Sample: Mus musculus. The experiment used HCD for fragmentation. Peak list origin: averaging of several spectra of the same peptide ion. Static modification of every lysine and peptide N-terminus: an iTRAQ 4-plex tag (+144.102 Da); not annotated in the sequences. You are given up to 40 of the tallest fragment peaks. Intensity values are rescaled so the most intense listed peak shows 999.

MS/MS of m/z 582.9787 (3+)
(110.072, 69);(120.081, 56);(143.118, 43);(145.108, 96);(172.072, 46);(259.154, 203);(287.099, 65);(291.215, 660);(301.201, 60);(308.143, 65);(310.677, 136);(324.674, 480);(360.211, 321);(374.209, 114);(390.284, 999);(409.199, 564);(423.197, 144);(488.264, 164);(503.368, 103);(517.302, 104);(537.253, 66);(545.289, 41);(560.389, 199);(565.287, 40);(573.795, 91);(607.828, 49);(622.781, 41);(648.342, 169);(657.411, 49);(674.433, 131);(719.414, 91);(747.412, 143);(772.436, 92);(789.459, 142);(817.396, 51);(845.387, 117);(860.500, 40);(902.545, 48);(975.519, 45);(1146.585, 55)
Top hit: RFS(ph)MVIDNGIVK 99%
Modifications: phosphorylation on S3
Calculated mass: 1745.9143 Da
Taxon: Mus musculus
Order taken from the database: R1-S3, M4-V5
Ions assigned: 291.22 is y1+; 390.28 is y2+; 503.37 is y3+; 560.39 is y4+; 674.43 is y5+; 789.46 is y6+; 902.55 is y7+; 308.14 is b3++; 845.39 is b5+; 423.20 is b5++; 537.25 is b7++; 622.78 is b9++; 657.41 is y5-NH3+; 772.44 is y6-NH3+; 517.30 is b3-H3PO4+; 259.15 is b3-H3PO4++; 648.34 is b4-H3PO4+; 324.67 is b4-H3PO4++; 747.41 is b5-H3PO4+; 374.21 is b5-H3PO4++; 860.50 is b6-H3PO4+; 975.52 is b7-H3PO4+; 488.26 is b7-H3PO4++; 545.29 is b8-H3PO4++; 1146.59 is b9-H3PO4+; 573.80 is b9-H3PO4++; 817.40 is a5+; 172.07 is internal NG; 287.10 is internal DNG; 120.08 is imm(F); 145.11 is intact tag